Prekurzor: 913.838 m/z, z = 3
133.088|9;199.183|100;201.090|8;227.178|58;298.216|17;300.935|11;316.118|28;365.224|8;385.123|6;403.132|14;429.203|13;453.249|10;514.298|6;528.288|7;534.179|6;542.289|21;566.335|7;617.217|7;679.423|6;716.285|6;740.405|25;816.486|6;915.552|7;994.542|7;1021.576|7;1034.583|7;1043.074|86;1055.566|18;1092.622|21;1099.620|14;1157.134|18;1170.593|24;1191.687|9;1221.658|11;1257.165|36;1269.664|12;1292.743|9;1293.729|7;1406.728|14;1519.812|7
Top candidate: LIAEDLPNLQLLHVN[Deamidated]GGALTQYFAK (99%)
Molecular formula: C126H199N31O37; Monoisotopic mass: 2738.4643 Da; Share of listed intensity explained: 77%; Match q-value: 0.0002; Neutral mass: 2738.492 Da; Stretches of unproven order: N8-L11, G16-Q21, F23-K25
What each peak is:
- a_2, 199.183
- y_19^2, 1043.074
- b_2, 227.178
- y_23^2, 1257.165
- AED internal, 316.118
- y_11, 1170.593
- b_5, 542.289
- y_21^2, 1157.134
- y_10, 1055.566
- b_3, 298.216
- y_13, 1406.728
- y_20^2, 1099.620
- IAED internal, 429.203
- y_12, 1269.664
- y_22^2, 1221.658
- PNLQ internal, 453.249
- AE internal, 201.090
- y_3, 365.224
- y_4, 528.288
- y_14, 1519.812
- PNLQL internal, 566.335
- y_18^2, 994.542
- PNLQLL internal, 679.423

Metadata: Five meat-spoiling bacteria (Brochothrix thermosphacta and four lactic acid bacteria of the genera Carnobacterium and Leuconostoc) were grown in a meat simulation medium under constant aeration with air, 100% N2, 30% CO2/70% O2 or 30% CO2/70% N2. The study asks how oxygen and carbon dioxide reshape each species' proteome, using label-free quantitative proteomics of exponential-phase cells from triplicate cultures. Sample details: material: bacterial cells; medium: meat simulation medium; time: exponential growth phase. Cleavage enzyme: trypsin. MS/MS on Q Exactive HF-X, fragmentation by HCD.